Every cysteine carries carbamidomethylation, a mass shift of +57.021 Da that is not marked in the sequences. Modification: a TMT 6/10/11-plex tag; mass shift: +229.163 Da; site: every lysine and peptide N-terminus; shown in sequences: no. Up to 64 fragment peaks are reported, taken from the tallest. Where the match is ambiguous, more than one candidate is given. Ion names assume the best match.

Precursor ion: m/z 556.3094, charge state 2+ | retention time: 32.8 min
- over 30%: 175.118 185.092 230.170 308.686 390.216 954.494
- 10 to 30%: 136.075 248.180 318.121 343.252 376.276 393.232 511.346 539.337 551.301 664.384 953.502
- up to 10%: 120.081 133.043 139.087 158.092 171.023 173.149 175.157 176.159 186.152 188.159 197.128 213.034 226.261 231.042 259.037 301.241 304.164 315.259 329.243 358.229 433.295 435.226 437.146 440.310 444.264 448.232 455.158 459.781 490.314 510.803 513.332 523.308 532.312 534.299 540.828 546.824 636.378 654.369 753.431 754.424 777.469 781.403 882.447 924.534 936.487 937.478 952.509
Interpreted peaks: 175.12 y1 +R, 448.23 y3 +IC, 781.40 y6 +GYL, 551.30 b3 +TGY, 664.38 b4 +L, 777.47 b5 +I, 158.09 y1-NH3, 318.12 y2-NH3, 523.31 a3, 133.04 imm. C(cam), 136.08 imm. Y, 230.17 whole tag
First choice: TGYLICR (very likely, 95%)
Chemical formula: C46[13C]4H83N12[15N]O13S
Theoretical neutral mass: 1110.6059 Da
Share of listed intensity explained: 31%
Bond coverage: 5 of 6
Protein: RNA/RNP complex-1-interacting phosphatase (DUSP11, O75319)
Position in protein: 159-165
Organism: Homo sapiens
Measured neutral mass: 1110.604 Da
Order taken from the database: G2-Y3

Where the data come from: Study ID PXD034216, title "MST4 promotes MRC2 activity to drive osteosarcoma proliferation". The sample derives from Homo sapiens. Protease for the digest: trypsin. Instrument = Orbitrap Fusion; fragmentation = HCD.